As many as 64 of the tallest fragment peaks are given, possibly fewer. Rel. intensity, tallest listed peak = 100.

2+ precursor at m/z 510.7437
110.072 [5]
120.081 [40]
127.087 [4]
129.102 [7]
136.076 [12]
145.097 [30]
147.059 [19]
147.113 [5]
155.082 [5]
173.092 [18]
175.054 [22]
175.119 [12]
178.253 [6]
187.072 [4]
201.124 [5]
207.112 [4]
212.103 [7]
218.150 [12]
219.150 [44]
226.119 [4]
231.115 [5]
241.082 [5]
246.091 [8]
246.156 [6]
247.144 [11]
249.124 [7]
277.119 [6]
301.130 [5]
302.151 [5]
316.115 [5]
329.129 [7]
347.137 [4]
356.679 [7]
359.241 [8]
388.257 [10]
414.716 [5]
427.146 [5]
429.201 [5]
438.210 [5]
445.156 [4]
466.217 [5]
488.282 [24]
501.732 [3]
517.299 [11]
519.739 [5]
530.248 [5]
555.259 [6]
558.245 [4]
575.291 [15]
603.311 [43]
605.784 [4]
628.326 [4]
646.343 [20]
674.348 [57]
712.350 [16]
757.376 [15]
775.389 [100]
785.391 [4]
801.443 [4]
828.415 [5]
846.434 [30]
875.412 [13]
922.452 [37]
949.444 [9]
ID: ACATADEIAR
Confidence: 0.99
Monoisotopic mass: 1019.4706 Da | Precursor mass error: +2.2 ppm | Bond coverage: 9 of 9 | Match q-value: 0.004 | Order taken from the database: none
Interpreted peaks:
175.119	y1
246.156	y2
359.241	y3
488.282	y4
603.311	y5
674.348	y6
775.389	y7
846.434	y8
949.444	y9
175.054	b2
246.091	b3
347.137	b4
828.415	y8-H2O
414.716	y8-H2O^2
466.217	y9-H2O^2
329.129	b4-H2O
147.059	a2
145.097	internal-AT-CO
155.082	internal-AT-H2O
173.092	internal-AT
187.072	internal-AD
316.115	internal-ADE
429.201	internal-ADEI

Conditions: Species sampled: Moorella thermoacetica ATCC 39073. Experimental condition: strain: ATCC 39073. Proteolysis: trypsin. Acquired on Orbitrap Fusion Lumos with HCD.